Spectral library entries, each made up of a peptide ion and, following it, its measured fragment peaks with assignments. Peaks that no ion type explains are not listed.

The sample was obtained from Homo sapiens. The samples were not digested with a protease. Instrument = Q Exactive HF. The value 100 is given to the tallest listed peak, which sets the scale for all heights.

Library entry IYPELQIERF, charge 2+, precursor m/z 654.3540
136.0759|34 immonium Y
199.1083|16 int(PE-CO)
227.1029|22 int(PE)
249.1600|34 a2
277.1550|6 b2
322.1879|3 y2
340.1872|8 int(PEL)
451.2319|4 y3
468.2454|3 int(PELQ)
564.3135|10 y4
692.3749|12 y5
805.4575|49 y6
934.4954|21 y7
1031.5524|100 y8
ID confidence: almost certain, 99%

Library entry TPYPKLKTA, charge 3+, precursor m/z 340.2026
74.0608|100 a1
84.0814|8 immonium K-NH3
86.0971|11 immonium L/I
90.0555|4 y1
136.0759|15 immonium Y
171.1128|4 a2
181.0972|9 b2-H2O
191.1024|6 y2
319.1974|6 y3
432.2813|5 y4
467.3335|14 int(PKLK)
502.3046|3 int(YPKL)
560.3750|6 y5
568.3801|5 int(PKLKT)
639.4191|5 y6-H2O
657.4299|59 y6
820.4884|4 y7
ID confidence: almost certain, 99%